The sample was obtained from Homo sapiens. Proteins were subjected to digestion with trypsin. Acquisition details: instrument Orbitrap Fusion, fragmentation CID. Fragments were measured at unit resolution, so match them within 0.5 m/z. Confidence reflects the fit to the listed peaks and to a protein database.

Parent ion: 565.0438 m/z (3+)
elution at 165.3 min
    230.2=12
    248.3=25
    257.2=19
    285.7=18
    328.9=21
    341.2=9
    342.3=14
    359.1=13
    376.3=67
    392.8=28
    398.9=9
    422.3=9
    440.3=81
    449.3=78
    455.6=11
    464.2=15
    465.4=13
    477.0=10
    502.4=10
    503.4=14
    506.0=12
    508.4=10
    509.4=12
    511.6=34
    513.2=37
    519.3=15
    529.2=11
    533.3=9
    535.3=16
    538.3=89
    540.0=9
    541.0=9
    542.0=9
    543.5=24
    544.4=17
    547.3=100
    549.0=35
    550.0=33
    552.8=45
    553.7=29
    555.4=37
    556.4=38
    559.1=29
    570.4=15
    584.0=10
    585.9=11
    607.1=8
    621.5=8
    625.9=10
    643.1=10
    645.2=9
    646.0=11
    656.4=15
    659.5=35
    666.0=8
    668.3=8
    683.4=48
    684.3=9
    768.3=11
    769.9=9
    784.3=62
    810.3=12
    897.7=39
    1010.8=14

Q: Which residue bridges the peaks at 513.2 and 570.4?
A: The observed gap, 57.2, agrees with the residue mass of glycine (G), 57.0.

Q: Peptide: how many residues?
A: Peptide length = 11 residues.

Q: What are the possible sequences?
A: (tmt)-VTLLQLLLGHK(tmt), secure, 99%

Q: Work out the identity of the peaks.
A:
ion	m/z
y2++	257.2
y3++	285.7
y4++	342.3
y1	376.3
b5++	392.8
y5++	398.9
b6-H2O++	440.3
b6++	449.3
y6++ or y10+++	455.6
b7++	506.0
y2	513.2
y7++	519.3
b3	543.5
precursor-H2O+++	559.1
y3	570.4
b4	656.4
b10++	659.5
y4	683.4
y4 isotope	684.3
b5	784.3
b6	897.7
b7	1010.8

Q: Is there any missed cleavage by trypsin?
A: None were missed.